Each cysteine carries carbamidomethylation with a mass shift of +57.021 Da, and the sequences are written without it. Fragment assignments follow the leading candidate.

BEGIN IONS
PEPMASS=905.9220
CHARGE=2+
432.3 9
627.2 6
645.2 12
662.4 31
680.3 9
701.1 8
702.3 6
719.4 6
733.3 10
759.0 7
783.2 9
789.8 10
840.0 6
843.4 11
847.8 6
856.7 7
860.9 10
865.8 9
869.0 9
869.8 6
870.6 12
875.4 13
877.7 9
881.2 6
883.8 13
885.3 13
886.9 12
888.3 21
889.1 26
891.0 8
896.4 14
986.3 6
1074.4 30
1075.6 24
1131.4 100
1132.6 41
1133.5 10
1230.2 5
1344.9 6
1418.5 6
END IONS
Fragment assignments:
1131.4: y12
1132.6: y12 iso1
662.4: b6-H2O
1074.4: y11
1075.6: y11 iso1
645.2: y6
432.3: y4
680.3: b6
701.1: y15-H2O^2
719.4: b7-H2O
840.0: y17-H2O^2
1418.5: y15
627.2: y6-H2O
ID: NYDTSVGPTSGSNVDAAR
Probability correct: 0.90
Precursor mass error: +9.1 ppm; Intensity explained: 51%; Bonds covered: 5 of 17; From protein: Extracellular metalloproteinase (M408DRAFT_93800, A0A0C3BBV4); Location: 298-315; Observed mass: 1809.829 Da; Peptide ends: one end was not made by the enzyme; Order taken from the database: N1-D3, T4-V6, P8-S12, N13-V14, D15-R18

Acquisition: The sample was prepared from Serendipita vermifera MAFF 305830. Sample conditions: method: 2D LC-MS/MS, LTQ Orbitrap. Proteins were cut into peptides with trypsin. MS2 resolution: low (0.5 m/z tolerance).